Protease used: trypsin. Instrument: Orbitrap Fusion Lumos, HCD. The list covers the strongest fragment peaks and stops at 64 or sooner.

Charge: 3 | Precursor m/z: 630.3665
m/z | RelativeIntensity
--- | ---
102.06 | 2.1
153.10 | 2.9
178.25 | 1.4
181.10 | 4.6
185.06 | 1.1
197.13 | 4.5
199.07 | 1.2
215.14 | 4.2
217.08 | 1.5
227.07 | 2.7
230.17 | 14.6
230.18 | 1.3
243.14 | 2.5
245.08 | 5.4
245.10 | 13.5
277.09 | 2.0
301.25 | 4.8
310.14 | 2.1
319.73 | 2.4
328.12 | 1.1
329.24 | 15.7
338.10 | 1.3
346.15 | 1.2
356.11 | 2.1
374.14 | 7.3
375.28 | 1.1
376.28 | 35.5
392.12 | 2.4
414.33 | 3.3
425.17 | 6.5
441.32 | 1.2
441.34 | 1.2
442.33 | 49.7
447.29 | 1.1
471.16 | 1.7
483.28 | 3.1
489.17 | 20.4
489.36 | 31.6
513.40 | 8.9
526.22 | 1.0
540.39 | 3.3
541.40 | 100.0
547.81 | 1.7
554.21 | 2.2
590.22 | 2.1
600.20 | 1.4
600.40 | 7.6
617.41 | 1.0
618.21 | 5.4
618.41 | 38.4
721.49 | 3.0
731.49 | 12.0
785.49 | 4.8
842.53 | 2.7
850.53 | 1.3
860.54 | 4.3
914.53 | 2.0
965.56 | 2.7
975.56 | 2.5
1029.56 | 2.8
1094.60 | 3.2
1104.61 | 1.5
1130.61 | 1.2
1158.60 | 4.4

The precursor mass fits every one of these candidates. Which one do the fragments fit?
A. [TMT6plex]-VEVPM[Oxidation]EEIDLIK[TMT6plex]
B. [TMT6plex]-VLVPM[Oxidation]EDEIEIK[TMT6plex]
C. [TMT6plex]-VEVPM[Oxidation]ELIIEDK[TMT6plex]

[TMT6plex]-VLVPM[Oxidation]EDEIEIK[TMT6plex], listed as B. b and y ion matches: 3 for A, 14 for B and 2 for C.

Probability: 0.99
Assigned peaks: 541.40: b3; 442.33: b2; 618.41: y3; 376.28: y1; 489.36: y2; 489.17: PM[Oxidation]ED internal; 329.24: b1; 230.17: whole tag; 245.10: PM[Oxidation] internal; 731.49: y4; 513.40: a3; 600.40: y3-H2O; 374.14: PM[Oxidation]E internal; 245.08: ED internal; 618.21: PM[Oxidation]EDE internal; 785.49: b5; 301.25: a1; 197.13: VP internal; 1158.60: b8; 860.54: y5; 215.14: EI-CO internal; 414.33: a2; 1094.60: b8-CH4SO; 721.49: b5-CH4SO; 1029.56: b7; 227.07: ED-H2O internal; 965.56: b7-CH4SO; 842.53: y5-H2O; 243.14: EI internal; 975.56: y6; 392.12: M[Oxidation]ED internal; 102.06: imm. E; 277.09: M[Oxidation]E internal; 914.53: b6; 1104.61: y7; 217.08: ED-CO internal; 850.53: b6-CH4SO; 1130.61: a8